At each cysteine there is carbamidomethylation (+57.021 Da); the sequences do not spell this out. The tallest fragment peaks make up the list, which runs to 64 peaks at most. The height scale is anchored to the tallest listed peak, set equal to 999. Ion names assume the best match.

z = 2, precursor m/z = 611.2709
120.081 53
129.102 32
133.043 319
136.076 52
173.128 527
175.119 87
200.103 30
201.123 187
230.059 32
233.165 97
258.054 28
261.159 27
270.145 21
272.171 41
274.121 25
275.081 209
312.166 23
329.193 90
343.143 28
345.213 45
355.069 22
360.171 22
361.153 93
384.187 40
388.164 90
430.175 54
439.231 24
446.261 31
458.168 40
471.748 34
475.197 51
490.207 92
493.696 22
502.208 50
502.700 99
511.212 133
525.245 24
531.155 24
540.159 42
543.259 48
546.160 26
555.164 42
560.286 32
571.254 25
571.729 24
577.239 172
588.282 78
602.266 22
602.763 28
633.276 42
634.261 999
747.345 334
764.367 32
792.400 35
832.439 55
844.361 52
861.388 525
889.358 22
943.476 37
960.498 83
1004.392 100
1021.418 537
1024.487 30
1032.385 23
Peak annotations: none
Call: no confident match
Precursor neutral mass: 1220.527 Da

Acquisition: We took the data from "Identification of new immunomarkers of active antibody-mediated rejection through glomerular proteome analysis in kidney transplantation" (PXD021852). organism=Homo sapiens. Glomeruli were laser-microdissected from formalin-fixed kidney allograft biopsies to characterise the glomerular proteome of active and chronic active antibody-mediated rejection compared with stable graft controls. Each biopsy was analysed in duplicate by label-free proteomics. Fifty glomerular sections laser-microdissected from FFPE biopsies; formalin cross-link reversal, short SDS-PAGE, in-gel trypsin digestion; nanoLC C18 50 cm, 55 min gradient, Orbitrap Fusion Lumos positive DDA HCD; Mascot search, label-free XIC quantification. Sample conditions: material: laser-microdissected glomeruli from FFPE kidney allograft biopsy. Enzymatic digestion was performed using trypsin. Analysis was carried out on Orbitrap Fusion Lumos.